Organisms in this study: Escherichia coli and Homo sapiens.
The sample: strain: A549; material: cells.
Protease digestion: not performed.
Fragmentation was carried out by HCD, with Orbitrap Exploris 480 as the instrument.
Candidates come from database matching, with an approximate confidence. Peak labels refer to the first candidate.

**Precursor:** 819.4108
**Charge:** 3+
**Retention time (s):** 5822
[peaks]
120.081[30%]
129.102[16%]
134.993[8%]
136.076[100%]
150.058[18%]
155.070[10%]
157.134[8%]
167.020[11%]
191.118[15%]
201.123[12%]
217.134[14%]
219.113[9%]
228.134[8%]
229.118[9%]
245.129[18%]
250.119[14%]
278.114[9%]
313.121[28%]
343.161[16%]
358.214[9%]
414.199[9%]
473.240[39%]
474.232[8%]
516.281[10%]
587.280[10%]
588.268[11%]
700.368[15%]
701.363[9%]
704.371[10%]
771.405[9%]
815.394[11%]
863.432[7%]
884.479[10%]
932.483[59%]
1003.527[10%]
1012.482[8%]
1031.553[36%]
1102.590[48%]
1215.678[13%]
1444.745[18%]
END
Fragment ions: y1 +M at 150.058; y2 +Y at 313.121; y8 at 1012.482; b2 +AF at 219.113; b7 at 704.371; b9 +DI at 932.483; b10 +V at 1031.553; b10^2 at 516.281; b11 +A at 1102.590; b12 +I at 1215.678; b14 +ND at 1444.745; b15^2 +P at 771.405; a2 at 191.118; DI-CO internal at 201.123; PF-CO internal at 217.134; IN internal at 228.134; DI internal at 229.118; PF internal at 245.129; NY-CO internal at 250.119; NY internal at 278.114; IND internal at 343.161; PFI internal at 358.214; AIND internal at 414.199; DPFI internal at 473.240; PFIDLN internal at 700.368; imm(F) at 120.081; imm(Y) at 136.076
Suggested sequence: AFNSGKVDIVAINDPFIDLNYM (90%)
PTMs: none | Elemental formula: C112H170N26O34S | Explained intensity: 82% | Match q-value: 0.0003 | Source protein: Glyceraldehyde-3-phosphate dehydrogenase (GAPDH, P04406) | Location: 22-43 | Neutral mass: 2455.211 Da